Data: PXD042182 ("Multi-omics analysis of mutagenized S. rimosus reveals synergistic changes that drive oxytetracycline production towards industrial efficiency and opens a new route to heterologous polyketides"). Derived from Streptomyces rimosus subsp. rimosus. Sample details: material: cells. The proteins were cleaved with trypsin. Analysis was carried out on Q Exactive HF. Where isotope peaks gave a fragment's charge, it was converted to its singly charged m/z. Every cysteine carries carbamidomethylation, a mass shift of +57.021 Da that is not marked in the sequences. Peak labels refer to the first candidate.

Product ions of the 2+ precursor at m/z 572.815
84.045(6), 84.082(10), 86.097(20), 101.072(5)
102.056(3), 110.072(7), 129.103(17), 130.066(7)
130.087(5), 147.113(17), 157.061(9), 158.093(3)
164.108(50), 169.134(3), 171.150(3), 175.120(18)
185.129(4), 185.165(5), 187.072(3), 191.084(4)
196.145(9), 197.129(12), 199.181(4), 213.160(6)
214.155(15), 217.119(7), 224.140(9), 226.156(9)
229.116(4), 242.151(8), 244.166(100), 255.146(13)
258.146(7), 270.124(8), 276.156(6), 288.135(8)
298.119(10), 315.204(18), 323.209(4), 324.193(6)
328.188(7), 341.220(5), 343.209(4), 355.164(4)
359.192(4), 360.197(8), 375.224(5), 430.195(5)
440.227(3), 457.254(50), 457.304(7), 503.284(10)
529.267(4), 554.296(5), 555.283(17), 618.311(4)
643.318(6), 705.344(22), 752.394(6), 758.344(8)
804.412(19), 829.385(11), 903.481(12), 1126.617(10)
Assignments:
ion	m/z
y1+	147.113
y2+	276.156
y3+	375.224
y5+	503.284
y6+	618.311
y7+	705.344
y8+	804.412
y9+	903.481
b2+	242.151
b3+	341.220
y1-H2O+	129.103
y1-NH3+	130.087
y2-H2O+	258.146
b2-H2O+	224.140
b3-H2O+	323.209
b3-NH3+	324.193
b8-H2O+	752.394
a1+	101.072
a2+	214.155
imm. E-H2O	84.045
imm. K-NH3	84.082
imm. L/I	86.097
imm. E	102.056
Proposed peptide: QLVVSDGAVEK
Assignment confidence: 99%
Explained intensity: 32%
Backbone bonds with an ion: 8 of 10
Source protein: Transcriptional regulatory protein DegU (degU12, A0ABY3Z5P9)
Protein's organism: Streptomyces rimosus
Order not fixed by the main ion series: Q1-L2, G7-A8